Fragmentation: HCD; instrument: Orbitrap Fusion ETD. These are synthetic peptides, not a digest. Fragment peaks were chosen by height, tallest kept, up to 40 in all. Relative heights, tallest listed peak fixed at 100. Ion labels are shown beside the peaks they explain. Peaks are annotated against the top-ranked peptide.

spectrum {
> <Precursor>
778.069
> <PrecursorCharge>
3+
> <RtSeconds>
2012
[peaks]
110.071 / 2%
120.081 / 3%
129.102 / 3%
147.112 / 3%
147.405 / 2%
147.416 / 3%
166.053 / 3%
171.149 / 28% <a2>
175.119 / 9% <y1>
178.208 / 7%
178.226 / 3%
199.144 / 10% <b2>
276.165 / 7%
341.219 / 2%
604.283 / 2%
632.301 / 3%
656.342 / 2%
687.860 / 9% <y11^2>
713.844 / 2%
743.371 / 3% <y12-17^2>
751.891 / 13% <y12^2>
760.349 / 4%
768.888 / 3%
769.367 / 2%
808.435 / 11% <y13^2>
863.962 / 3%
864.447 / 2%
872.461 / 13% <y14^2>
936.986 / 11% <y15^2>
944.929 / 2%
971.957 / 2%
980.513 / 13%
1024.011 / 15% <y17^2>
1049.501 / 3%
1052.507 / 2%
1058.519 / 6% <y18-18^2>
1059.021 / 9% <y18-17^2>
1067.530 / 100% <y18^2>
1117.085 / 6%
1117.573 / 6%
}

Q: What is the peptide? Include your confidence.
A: VVSSSEQLQSC(+57.02)QAEIIELRR
Probability: 99%

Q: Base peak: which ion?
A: mz=1067.530; ion=y18^2; description=the last 18 residues (SSSEQLQSCQAEIIELRR), charge 2+

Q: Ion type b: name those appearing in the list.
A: b2.